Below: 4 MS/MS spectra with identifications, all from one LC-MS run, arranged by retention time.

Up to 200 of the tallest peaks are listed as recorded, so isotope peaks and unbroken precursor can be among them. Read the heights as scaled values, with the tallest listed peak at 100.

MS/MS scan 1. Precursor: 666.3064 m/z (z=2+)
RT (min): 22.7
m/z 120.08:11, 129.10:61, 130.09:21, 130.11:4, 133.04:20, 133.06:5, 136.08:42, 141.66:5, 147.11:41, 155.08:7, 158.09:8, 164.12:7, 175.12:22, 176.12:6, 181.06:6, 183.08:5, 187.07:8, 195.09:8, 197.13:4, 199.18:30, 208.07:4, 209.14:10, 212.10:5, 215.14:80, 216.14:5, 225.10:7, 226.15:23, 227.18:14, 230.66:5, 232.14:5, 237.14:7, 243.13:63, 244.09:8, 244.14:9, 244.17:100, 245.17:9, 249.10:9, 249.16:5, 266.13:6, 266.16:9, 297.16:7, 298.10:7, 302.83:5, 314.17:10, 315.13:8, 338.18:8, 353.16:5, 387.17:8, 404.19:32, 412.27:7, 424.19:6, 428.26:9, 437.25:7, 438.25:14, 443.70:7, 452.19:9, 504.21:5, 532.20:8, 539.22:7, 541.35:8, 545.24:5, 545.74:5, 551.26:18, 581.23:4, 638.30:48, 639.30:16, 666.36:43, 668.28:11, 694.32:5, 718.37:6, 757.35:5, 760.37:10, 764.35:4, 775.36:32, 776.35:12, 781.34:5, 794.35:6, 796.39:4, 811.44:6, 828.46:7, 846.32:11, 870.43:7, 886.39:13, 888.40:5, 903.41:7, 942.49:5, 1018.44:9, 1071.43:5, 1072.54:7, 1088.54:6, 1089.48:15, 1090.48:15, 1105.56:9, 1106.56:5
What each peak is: 147.11 [y1 +K] | 244.17 [y2 +P] | 404.19 [y3 +C(cam)] | 551.26 [y4 +F] | 638.30 [y5 +S] | 775.36 [y6 +H] | 903.41 [y7 +Q] | 1018.44 [y8 +D] | 1089.48 [y9 +A] | 545.24 [y9(2+)] | 243.13 [b2 +IE] | 314.17 [b3 +A] | 694.32 [b6 +DQH] | 781.34 [b7 +S] | 129.10 [y1-H2O] | 130.09 [y1-NH3] | 226.15 [y2-H2O] | 387.17 [y3-NH3] | 757.35 [y6-H2O] | 886.39 [y7-NH3] | 443.70 [y7-NH3(2+)] | 215.14 [a2] | 187.07 [int AD] | 225.10 [int HS] | 244.09 [int DQ] | 315.13 [int ADQ] | 353.16 [int QHS] | 452.19 [int ADQH] | 532.20 [int HSFC(cam)] | 120.08 [imm F] | 133.04 [imm C(cam)] | 130.11 [y1-H2O+i] | 216.14 [a2+i] | 244.14 [b2+i] | 245.17 [y2+i] | 545.74 [y9(2+)+i] | 639.30 [y5+i] | 1090.48 [y9+i]
Top hit: IEADQHSFC(cam)PK [near certain]

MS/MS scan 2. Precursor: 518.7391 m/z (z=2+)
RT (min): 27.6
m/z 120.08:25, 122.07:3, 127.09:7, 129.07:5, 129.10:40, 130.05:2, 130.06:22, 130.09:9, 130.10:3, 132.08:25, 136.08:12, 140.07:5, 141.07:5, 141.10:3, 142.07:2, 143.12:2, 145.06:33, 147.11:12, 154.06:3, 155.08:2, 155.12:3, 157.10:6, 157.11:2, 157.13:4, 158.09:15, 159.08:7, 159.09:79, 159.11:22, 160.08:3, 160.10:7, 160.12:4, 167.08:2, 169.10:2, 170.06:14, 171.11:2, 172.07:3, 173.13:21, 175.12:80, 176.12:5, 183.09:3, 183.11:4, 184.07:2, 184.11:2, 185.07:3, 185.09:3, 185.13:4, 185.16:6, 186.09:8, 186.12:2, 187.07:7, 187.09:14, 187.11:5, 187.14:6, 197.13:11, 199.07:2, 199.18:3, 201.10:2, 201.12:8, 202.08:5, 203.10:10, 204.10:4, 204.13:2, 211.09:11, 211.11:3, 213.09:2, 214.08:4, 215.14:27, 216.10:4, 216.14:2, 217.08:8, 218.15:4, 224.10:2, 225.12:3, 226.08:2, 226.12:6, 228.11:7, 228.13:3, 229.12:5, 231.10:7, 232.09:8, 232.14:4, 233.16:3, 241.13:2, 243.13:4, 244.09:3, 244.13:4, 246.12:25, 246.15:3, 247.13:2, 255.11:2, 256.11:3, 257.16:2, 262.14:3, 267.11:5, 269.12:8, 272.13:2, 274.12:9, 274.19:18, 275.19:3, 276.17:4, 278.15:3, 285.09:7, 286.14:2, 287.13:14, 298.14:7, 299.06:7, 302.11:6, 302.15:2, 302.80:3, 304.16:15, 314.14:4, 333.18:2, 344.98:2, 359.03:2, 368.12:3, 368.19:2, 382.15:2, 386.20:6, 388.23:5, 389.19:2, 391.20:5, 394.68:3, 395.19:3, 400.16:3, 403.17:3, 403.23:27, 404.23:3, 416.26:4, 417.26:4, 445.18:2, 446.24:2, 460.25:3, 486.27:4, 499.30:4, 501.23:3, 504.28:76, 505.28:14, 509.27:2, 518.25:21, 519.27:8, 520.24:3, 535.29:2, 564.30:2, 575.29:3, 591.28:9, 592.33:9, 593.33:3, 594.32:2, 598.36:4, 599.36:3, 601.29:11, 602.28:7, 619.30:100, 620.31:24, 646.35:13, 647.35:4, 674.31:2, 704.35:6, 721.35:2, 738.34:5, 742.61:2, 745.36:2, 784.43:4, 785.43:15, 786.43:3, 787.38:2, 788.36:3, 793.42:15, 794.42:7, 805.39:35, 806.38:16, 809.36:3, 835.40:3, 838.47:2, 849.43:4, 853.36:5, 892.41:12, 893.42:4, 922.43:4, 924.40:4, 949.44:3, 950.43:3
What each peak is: 175.12 [y1 +R] | 304.16 [y2 +E] | 403.23 [y3 +V] | 504.28 [y4 +T] | 619.30 [y5 +D] | 805.39 [y6 +W] | 892.41 [y7 +S] | 949.44 [y8 +G] | 145.06 [b2 +SG] | 232.09 [b3 +S] | 157.11 [y1-H2O] | 158.09 [y1-NH3] | 287.13 [y2-NH3] | 386.20 [y3-NH3] | 486.27 [y4-H2O] | 244.13 [y4-NH3(2+)] | 601.29 [y5-H2O] | 602.28 [y5-NH3] | 787.38 [y6-H2O] | 788.36 [y6-NH3] | 394.68 [y6-NH3(2+)] | 214.08 [b3-H2O] | 400.16 [b4-H2O] | 204.10 [a3] | 173.13 [int TV-CO] | 183.11 [int TV-H2O] | 199.07 [int DT-H2O] | 201.12 [int TV] | 211.11 [int VE-H2O] | 217.08 [int DT] | 229.12 [int VE] | 246.12 [int SW-CO] | 256.11 [int SW-H2O] | 274.12 [int SW] | 302.11 [int WD] | 159.09 [imm W] | 160.10 [imm W+i] | 176.12 [y1+i] | 247.13 [int SW-CO+i] | 404.23 [y3+i] | 505.28 [y4+i] | 620.31 [y5+i] | 806.38 [y6+i] | 893.42 [y7+i]
Top hit: SGSWDTVER [near certain]

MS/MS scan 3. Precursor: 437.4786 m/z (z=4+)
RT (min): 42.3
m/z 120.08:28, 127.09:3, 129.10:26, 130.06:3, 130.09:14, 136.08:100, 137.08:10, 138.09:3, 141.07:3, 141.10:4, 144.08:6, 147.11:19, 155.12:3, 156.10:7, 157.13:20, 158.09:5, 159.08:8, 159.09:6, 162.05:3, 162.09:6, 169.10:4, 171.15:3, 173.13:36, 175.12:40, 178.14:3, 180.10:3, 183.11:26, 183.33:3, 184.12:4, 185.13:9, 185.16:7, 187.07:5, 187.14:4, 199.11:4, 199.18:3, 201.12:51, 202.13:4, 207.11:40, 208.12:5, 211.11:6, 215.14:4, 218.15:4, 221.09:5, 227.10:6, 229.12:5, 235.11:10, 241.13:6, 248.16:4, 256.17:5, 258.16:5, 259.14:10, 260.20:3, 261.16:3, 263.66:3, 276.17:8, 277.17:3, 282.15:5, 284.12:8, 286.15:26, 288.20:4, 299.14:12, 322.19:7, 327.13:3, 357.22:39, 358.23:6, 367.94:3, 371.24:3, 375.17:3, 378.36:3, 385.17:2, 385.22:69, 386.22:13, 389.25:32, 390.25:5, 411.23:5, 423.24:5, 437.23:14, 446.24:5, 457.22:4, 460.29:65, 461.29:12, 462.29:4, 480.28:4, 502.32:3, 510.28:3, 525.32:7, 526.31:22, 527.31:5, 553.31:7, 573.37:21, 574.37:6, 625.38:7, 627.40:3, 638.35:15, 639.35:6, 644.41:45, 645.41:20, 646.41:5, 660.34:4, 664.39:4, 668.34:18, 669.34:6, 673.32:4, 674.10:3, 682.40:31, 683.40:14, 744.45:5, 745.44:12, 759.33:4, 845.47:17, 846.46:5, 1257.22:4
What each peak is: 175.12 [y1 +R] | 288.20 [y2 +L] | 389.25 [y3 +T] | 526.31 [y4 +H] | 263.66 [y4(2+)] | 625.38 [y5 +V] | 682.40 [y6 +G] | 845.47 [y7 +Y] | 423.24 [y7(2+)] | 286.15 [b2 +RE] | 385.22 [b3 +V] | 553.31 [b5 +PA] | 668.34 [b6 +D] | 158.09 [y1-NH3] | 371.24 [y3-H2O] | 664.39 [y6-H2O] | 258.16 [a2] | 357.22 [a3] | 525.32 [a5] | 284.12 [int PAD] | 136.08 [imm Y] | 137.08 [imm Y+i] | 358.23 [a3+i] | 386.22 [b3+i] | 390.25 [y3+i] | 527.31 [y4+i] | 669.34 [b6+i]
Top hit: REVPADAYYGVHTLR [near certain]

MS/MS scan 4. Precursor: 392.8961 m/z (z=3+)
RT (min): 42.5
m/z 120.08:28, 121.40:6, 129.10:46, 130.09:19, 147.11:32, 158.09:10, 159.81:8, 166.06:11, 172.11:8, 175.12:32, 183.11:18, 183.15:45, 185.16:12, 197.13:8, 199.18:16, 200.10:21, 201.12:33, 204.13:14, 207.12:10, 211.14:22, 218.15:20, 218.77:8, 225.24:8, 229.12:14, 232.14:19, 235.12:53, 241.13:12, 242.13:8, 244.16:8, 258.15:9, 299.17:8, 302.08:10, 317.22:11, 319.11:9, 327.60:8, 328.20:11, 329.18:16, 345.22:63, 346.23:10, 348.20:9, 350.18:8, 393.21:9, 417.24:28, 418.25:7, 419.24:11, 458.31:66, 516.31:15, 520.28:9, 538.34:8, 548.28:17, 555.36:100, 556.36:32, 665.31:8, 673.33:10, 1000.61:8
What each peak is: 147.11 [y1 +K] | 218.15 [y2 +A] | 417.24 [y4 +AQ] | 516.31 [y5 +V] | 235.12 [b2 +PH] | 348.20 [b3 +L] | 419.24 [b4 +A] | 548.28 [b5 +E] | 129.10 [y1-H2O] | 130.09 [y1-NH3] | 201.12 [y2-NH3] | 328.20 [y3-H2O] | 329.18 [y3-NH3] | 207.12 [a2] | 520.28 [a5] | 418.25 [y4+i]
Top hit: PHLAELVAQAK [near certain]

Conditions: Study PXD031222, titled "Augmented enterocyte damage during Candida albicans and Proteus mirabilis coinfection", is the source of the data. The study's record names Candida albicans and Proteus mirabilis HI4320. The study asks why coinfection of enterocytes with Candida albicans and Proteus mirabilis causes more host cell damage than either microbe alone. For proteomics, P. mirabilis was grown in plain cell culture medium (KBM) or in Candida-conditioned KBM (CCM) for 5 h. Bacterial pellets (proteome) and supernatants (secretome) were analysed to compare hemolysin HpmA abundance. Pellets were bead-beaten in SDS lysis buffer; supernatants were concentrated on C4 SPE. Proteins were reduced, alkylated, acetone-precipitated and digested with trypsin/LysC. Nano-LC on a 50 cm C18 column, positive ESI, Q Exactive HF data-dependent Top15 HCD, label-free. Recorded for this sample: strain: HI4320; medium: KBM cell culture medium; treatment: none (unconditioned medium); time: 5 h. The sample was digested using trypsin. The data come from Q Exactive HF.